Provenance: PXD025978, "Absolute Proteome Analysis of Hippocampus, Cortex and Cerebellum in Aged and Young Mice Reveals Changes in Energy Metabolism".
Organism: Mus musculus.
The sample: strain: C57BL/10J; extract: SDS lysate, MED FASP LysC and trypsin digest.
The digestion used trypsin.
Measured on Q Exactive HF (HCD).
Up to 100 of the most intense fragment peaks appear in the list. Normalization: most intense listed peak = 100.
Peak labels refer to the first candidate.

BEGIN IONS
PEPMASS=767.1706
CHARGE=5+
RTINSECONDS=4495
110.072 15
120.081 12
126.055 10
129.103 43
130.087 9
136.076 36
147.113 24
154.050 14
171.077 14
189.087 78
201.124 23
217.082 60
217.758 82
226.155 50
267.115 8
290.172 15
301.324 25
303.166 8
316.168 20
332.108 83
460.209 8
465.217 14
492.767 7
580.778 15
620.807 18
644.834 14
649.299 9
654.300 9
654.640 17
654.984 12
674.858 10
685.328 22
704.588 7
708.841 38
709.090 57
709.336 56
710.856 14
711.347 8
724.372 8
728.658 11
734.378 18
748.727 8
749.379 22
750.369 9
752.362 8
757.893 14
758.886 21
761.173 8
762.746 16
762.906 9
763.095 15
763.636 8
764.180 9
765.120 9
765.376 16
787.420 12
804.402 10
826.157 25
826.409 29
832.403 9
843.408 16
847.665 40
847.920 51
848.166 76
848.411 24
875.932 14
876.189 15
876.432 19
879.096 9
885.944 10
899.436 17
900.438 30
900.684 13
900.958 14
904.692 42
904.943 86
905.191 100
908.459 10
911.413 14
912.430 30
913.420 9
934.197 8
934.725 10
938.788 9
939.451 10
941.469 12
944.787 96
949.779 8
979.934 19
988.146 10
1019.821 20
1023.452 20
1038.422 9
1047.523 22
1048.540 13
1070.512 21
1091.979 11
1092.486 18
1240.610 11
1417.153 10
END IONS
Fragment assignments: 290.172 (y4++), 1240.610 (y11), 620.807 (y11++), 685.328 (y12++ +E), 911.413 (y16++), 979.934 (y17++ +H), 1023.452 (y18++ +S), 1091.979 (y19++ +H), 912.430 (y25+++), 944.787 (y26+++ +P), 1019.821 (y28+++ +PK), 217.082 (b2 +SE), 332.108 (b3 +D), 189.087 (a2), 110.072 (imm(H)), 120.081 (imm(F)), 136.076 (imm(Y)), 1092.486 (y19++ isotope)
Interpretation: SEDLSSGVPKPPAASILHSHSYSDEFGPSGTDFTRR [high, 90%]
Modified residues: none; Molecular formula: C166H251N47O58; Mass error: +0.8 ppm; Backbone bonds with an ion: 12 of 35; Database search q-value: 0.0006; Protein match: Ras/Rap GTPase-activating protein SynGAP (Syngap1, F6SEU4); Protein's organism: Mus musculus; Measured neutral mass: 3830.817 Da; Residues the ladder does not order: S1-E2, L4-V8, P9-K10, P12-L17, S21-D24, F26-D32, F33-R36